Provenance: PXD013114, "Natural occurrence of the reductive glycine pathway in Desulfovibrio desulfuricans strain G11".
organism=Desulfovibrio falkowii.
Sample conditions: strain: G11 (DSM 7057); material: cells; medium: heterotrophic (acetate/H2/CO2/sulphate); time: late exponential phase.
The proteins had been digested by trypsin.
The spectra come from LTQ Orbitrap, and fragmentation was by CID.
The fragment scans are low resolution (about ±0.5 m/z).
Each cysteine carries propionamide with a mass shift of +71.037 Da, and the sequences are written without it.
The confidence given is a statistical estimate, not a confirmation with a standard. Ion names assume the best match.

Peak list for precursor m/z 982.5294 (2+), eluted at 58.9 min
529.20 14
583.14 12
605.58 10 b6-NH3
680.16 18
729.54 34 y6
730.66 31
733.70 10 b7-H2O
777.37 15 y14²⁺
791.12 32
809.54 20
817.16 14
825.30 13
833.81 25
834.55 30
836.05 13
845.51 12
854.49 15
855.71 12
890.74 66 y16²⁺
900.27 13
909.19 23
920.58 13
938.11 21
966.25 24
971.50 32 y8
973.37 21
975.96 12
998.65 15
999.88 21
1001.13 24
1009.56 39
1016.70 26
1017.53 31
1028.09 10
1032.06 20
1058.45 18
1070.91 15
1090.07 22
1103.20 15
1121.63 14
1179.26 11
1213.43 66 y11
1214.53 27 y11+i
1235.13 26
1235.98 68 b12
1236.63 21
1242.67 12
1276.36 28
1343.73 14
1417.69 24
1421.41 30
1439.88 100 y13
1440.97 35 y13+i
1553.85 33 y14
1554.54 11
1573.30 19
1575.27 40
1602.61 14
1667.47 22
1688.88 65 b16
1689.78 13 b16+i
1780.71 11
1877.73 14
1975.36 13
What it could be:
1) AIIINPEGGKNQPLQDEK, probability 0.99
Chemical formula: C85H142N24O29 | Matched intensity: 37% | Backbone bonds with an ion: 7 of 17 | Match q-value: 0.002 | Species: Desulfovibrio falkowii | Measured neutral mass: 1963.044 Da | Order not shown by the fragments: A1-I2, P6-E7, G8-K10, N11-Q12, P13-D16, E17-K18